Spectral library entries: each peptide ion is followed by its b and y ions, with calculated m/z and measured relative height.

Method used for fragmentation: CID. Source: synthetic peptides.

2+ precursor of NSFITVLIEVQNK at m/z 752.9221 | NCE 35
261.156   14 [y2] / 349.151   25 [b3] / 365.708   1 [y6 2+]
389.214   20 [y3] / 422.250   1 [y7 2+] / 462.235   15 [b4]
488.283   54 [y4] / 522.308   2 [y9 2+] / 563.282   9 [b5]
617.325   100 [y5] / 652.385   9 [y11 2+] / 662.351   22 [b6]
730.409   79 [y6] / 775.435   24 [b7] / 843.493   78 [y7]
888.519   33 [b8] / 942.562   21 [y8] / 1017.562   32 [b9]
1043.609   53 [y9] / 1116.630   25 [b10] / 1156.694   21 [y10]
1244.688   9 [b11] / 1303.762   7 [y11] / 1358.731   8 [b12]
1390.794   1 [y12]

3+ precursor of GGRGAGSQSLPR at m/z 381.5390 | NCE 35
115.050   1 [b2] / 136.079   1 [b3 2+] / 136.589   1 [y2 2+]
175.119   4 [y1] / 193.132   2 [y3 2+] / 200.109   1 [b5 2+]
228.619   1 [b6 2+] / 236.648   5 [y4 2+] / 272.135   56 [b7 2+]
272.172   56 [y2] / 300.677   14 [y5 2+] / 328.173   27 [b4]
336.165   42 [b8 2+] / 344.193   3 [y6 2+] / 372.704   5 [y7 2+]
379.681   1 [b9 2+] / 385.256   8 [y3] / 399.210   5 [b5]
408.222   1 [y8 2+] / 436.223   15 [b10 2+] / 436.733   15 [y9 2+]
456.231   10 [b6] / 472.288   100 [y4] / 484.749   2 [b11 2+]
514.783   1 [y10 2+] / 543.263   16 [b7] / 543.294   16 [y11 2+]
600.346   3 [y5] / 671.322   5 [b8] / 687.378   1 [y6]
744.400   1 [y7] / 758.354   1 [b9] / 871.438   1 [b10]
872.458   1 [y9]

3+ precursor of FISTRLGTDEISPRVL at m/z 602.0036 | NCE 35
194.139   1 [y3 2+] / 231.170   1 [y2] / 242.666   1 [y4 2+]
261.160   6 [b2] / 286.182   1 [y5 2+] / 303.174   1 [b5 2+]
342.724   1 [y6 2+] / 348.192   1 [b3] / 387.271   1 [y3]
388.227   1 [b7 2+] / 407.245   1 [y7 2+] / 438.751   1 [b8 2+]
449.239   1 [b4] / 464.759   1 [y8 2+] / 484.324   12 [y4]
496.264   2 [b9 2+] / 515.282   2 [y9 2+] / 543.793   2 [y10 2+]
560.785   10 [b10 2+] / 571.356   21 [y5] / 605.341   1 [b5]
617.327   8 [b11 2+] / 660.843   4 [b12 2+] / 678.386   1 [y12 2+]
684.440   6 [y6] / 718.425   1 [b6] / 728.910   2 [y13 2+]
772.426   100 [y14 2+] / 775.446   2 [b7] / 787.420   1 [b14 2+]
813.483   2 [y7] / 828.968   1 [y15 2+] / 836.954   4 [b15 2+]
876.494   1 [b8] / 928.510   1 [y8] / 991.521   1 [b9]
1029.557   1 [y9] / 1086.579   1 [y10] / 1120.563   3 [b10]
1199.663   1 [y11] / 1233.647   1 [b11] / 1320.679   1 [b12]

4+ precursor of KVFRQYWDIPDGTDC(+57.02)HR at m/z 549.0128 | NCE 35
156.593   1 [y2 2+] / 158.074   1 [y3 3+] / 175.119   18 [y1]
177.785   1 [b4 3+] / 188.123   1 [b3 2+] / 196.417   1 [y4 3+]
228.171   12 [b2] / 230.099   3 [y5 3+] / 236.608   21 [y3 2+]
249.106   3 [y6 3+] / 266.174   2 [b4 2+] / 287.449   3 [y7 3+]
294.121   14 [y4 2+] / 312.178   12 [y2] / 319.800   4 [y8 3+]
330.203   6 [b5 2+] / 344.645   10 [y5 2+] / 357.494   7 [y9 3+]
373.156   82 [y6 2+] / 375.194   6 [b8 3+] / 375.239   6 [b3]
395.837   3 [y10 3+] / 412.889   4 [b9 3+] / 445.240   5 [b10 3+]
457.863   11 [y11 3+] / 472.209   33 [y3] / 479.196   81 [y8 2+]
502.589   25 [b12 3+] / 504.774   16 [b7 2+] / 512.218   12 [y12 3+]
531.340   87 [b4] / 535.738   80 [y9 2+] / 536.272   78 [b13 3+]
554.904   14 [y13 3+] / 562.288   42 [b8 2+] / 587.235   48 [y4]
593.251   11 [y10 2+] / 618.830   100 [b9 2+] / 627.958   13 [b15 3+]
655.960   64 [y15 3+] / 659.399   15 [b5] / 667.356   13 [b10 2+]
686.291   15 [y11 2+] / 688.283   28 [y5] / 688.983   86 [y16 3+]
724.870   87 [b11 2+] / 745.305   23 [y6] / 753.380   17 [b12 2+]
803.904   3 [b13 2+] / 822.462   7 [b6] / 860.332   12 [y7]
861.418   19 [b14 2+] / 909.902   1 [y14 2+] / 941.433   4 [b15 2+]
957.384   22 [y8] / 983.437   2 [y15 2+] / 1008.541   1 [b7]
1032.971   1 [y16 2+] / 1070.468   1 [y9] / 1123.568   1 [b8]
1185.495   1 [y10] / 1236.652   3 [b9]

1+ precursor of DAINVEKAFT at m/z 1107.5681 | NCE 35
338.171   1 [y3] / 414.198   3 [b4] / 466.266   9 [y4]
513.267   13 [b5] / 595.309   7 [y5] / 642.309   13 [b6]
694.377   2 [y6] / 770.404   8 [b7] / 808.420   6 [y7]
841.441   88 [b8] / 921.504   2 [y8] / 988.510   100 [b9]
992.541   11 [y9]